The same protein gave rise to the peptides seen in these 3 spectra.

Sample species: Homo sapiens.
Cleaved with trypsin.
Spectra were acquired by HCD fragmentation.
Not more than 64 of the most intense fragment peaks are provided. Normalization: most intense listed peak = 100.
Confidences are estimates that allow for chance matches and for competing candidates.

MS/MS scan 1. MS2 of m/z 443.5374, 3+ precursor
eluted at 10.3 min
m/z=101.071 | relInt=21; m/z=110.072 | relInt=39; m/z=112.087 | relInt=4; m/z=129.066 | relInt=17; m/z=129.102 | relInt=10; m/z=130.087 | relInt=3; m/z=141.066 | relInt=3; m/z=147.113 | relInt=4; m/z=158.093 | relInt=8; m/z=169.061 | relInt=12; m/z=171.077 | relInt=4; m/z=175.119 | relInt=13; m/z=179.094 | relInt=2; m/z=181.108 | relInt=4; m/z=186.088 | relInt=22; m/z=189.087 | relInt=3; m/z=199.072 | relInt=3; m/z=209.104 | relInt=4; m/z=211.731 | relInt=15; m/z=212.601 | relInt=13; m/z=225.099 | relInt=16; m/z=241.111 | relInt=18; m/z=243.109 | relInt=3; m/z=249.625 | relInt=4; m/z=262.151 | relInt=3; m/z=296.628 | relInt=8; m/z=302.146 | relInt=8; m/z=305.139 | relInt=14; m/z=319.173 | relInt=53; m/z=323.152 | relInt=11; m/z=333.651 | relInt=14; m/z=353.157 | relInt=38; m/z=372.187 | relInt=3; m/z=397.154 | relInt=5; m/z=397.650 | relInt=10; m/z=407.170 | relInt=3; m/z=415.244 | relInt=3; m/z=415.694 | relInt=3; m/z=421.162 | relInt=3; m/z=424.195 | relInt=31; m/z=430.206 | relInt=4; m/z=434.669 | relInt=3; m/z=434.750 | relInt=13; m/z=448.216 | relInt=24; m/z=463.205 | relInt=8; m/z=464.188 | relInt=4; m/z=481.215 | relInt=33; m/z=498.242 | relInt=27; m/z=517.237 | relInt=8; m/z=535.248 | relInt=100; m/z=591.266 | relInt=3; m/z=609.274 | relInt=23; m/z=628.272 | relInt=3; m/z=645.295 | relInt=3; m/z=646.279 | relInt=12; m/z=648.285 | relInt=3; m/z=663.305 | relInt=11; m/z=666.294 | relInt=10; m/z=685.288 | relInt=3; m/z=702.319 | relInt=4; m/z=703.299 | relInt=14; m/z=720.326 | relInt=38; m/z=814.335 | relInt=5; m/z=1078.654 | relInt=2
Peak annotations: 101.071 Imm-Q, 110.072 Imm-H, 112.087 Imm-R-NH3, 129.066 int. AG, 158.093 y1-NH3, 175.119 y1, 186.088 int. GQ, 212.601 b4²⁺, 225.099 b2, 241.111 b5²⁺, 243.109 int. GQG, 262.151 y2, 296.628 b6-NH3²⁺, 302.146 y3-NH3, 305.139 b6²⁺, 319.173 y3, 323.152 y6-H2O²⁺, 333.651 b7²⁺, 353.157 b3, 407.170 b4-NH3, 415.694 y8-H2O²⁺, 424.195 b4, 430.206 y4-H2O, 448.216 y4, 463.205 b5-H2O, 464.188 b5-NH3, 481.215 b5, 517.237 y5-H2O, 535.248 y5, 591.266 b6-H2O, 609.274 b6, 645.295 y6-H2O, 646.279 y6-NH3, 648.285 b7-H2O, 663.305 y6, 666.294 b7, 702.319 y7-H2O, 703.299 y7-NH3, 720.326 y7
Candidates:
* HSQAGQGQSEGSR, near certain

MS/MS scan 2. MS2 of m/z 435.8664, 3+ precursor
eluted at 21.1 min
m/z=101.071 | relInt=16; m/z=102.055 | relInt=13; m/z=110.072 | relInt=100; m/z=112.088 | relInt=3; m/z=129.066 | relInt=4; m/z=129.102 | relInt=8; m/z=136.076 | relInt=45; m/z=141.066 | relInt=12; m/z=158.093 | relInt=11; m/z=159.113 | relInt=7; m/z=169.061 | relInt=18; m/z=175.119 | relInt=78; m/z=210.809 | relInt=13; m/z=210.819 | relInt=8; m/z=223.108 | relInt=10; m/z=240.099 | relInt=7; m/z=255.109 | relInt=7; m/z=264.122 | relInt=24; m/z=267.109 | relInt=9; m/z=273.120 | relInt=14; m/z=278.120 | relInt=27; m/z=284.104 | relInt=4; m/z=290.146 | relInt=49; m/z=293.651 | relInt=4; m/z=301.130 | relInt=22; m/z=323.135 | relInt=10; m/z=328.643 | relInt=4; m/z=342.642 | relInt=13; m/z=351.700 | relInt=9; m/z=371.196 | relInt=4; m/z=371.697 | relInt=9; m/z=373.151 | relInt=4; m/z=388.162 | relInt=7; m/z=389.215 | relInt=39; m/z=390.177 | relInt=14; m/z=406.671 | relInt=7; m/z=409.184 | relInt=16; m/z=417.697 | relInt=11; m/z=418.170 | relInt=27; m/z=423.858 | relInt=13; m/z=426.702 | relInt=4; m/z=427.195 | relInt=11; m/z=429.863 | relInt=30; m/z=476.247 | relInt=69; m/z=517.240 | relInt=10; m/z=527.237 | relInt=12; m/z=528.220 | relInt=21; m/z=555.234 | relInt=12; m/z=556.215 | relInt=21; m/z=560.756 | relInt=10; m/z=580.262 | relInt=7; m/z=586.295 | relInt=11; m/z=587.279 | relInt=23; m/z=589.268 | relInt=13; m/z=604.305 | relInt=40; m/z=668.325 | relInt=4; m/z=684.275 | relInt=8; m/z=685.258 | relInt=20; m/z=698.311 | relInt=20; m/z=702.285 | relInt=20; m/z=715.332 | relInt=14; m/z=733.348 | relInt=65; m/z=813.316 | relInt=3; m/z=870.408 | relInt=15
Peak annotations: 101.071 a1, 102.055 Imm-E, 110.072 Imm-H, 112.088 Imm-R-NH3, 136.076 Imm-Y, 158.093 a2, 169.061 b2-NH3, 175.119 y1, 255.109 b3-H2O, 267.109 int. HE, 273.120 b3, 278.120 b5-H2O²⁺, 290.146 y2, 293.651 y5-H2O²⁺, 301.130 int. YH, 342.642 b6-H2O²⁺, 388.162 int. SYH, 389.215 y3, 406.671 b7-H2O²⁺, 418.170 b4-H2O, 426.702 y7-H2O²⁺, 427.195 y7-NH3²⁺, 429.863 parent-H2O³⁺, 476.247 y4, 517.240 y8²⁺, 555.234 b5-H2O, 556.215 b5-NH3, 560.756 y9²⁺, 580.262 y10-H2O²⁺, 586.295 y5-H2O, 587.279 y5-NH3, 589.268 y10²⁺, 604.305 y5, 684.275 b6-H2O, 685.258 b6-NH3, 702.285 b6, 715.332 y6-H2O, 733.348 y6, 813.316 b7-NH3, 870.408 y7
Candidates:
* QGSYHEQSVDR, very likely
* QGSHYEQSVDR, long shot
Another sequence also explains some of the peaks.

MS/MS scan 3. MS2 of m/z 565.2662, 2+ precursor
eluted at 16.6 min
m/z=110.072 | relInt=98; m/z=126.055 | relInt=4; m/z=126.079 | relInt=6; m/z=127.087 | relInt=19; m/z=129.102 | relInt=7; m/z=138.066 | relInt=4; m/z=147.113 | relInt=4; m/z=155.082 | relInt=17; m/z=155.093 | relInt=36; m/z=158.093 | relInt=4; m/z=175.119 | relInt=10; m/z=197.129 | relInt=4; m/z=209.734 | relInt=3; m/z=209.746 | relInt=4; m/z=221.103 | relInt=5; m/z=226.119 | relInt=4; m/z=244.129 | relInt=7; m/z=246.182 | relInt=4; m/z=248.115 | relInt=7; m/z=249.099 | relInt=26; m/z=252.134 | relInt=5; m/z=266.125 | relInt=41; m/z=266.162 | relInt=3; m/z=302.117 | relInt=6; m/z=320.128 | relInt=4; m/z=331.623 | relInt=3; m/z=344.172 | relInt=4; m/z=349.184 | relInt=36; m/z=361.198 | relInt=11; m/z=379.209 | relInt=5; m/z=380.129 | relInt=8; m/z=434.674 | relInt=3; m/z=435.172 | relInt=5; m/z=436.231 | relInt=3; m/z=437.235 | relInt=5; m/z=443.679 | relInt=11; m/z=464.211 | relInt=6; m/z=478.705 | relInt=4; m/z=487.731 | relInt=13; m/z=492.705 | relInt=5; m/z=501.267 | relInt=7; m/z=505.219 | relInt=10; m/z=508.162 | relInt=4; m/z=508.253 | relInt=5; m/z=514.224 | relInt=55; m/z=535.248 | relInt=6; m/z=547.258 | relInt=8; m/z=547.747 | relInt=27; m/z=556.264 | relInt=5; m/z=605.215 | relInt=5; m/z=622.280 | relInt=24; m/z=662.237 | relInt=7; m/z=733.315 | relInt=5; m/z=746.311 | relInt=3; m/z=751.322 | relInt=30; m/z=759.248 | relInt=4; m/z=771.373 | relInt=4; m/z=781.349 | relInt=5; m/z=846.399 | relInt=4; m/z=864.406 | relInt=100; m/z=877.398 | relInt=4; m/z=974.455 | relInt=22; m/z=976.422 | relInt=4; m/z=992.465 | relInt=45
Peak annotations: 110.072 Imm-H, 158.093 y1-NH3, 175.119 y1, 248.115 b2-H2O, 249.099 b2-NH3, 266.125 b2, 349.184 y3, 361.198 b3-H2O, 379.209 b3, 464.211 y4, 487.731 y9-H2O²⁺, 508.253 b4, 535.248 y5, 556.264 parent-H2O²⁺, 622.280 y6, 733.315 y7-H2O, 751.322 y7, 781.349 b7, 846.399 y8-H2O, 864.406 y8, 974.455 y9-H2O, 992.465 y9
Candidates:
* HQLQ[+0.9840]SADSSR, near certain

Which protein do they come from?
Filaggrin (FLG, P20930).